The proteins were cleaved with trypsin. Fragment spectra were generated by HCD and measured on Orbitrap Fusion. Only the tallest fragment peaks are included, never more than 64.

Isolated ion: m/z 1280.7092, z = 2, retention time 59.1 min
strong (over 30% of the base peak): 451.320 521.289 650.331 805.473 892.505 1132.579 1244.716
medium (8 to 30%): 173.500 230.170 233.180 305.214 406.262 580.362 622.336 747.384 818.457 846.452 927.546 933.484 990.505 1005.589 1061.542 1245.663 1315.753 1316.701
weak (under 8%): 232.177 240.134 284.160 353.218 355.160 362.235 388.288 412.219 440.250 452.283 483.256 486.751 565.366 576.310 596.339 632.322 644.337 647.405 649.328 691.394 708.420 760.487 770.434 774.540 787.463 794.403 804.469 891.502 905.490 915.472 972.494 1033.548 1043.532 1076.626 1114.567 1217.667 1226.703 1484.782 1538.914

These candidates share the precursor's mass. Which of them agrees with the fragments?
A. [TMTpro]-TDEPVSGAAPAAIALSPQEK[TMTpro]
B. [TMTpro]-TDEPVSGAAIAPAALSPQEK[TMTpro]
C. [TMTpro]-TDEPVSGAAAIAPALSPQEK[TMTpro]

(B)
Ion types: b and y; matched: 17 for A, 21 for B and 19 for C.

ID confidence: 0.99
Interpreted peaks: 451.320 y1 | 580.362 y2 | 708.420 y3 | 805.473 y4 | 892.505 y5 | 1005.589 y6 | 1076.626 y7 | 1244.716 y9 | 1315.753 y10 | 406.262 b1 | 521.289 b2 | 650.331 b3 | 747.384 b4 | 846.452 b5 | 933.484 b6 | 990.505 b7 | 1061.542 b8 | 1132.579 b9 | 1245.663 b10 | 1316.701 b11 | 1484.782 b13 | 691.394 y3-NH3 | 787.463 y4-H2O | 1226.703 y9-H2O | 632.322 b3-H2O | 915.472 b6-H2O | 972.494 b7-H2O | 1043.532 b8-H2O | 1114.567 b9-H2O | 622.336 a3 | 818.457 a5 | 905.490 a6 | 1033.548 a8 | 1217.667 a10 | 240.134 internal-APA | 284.160 internal-PVS | 353.218 internal-AIAP | 355.160 internal-PQE | 412.219 internal-PVSGA | 440.250 internal-PAALS | 483.256 internal-PVSGAA | 305.214 tag ion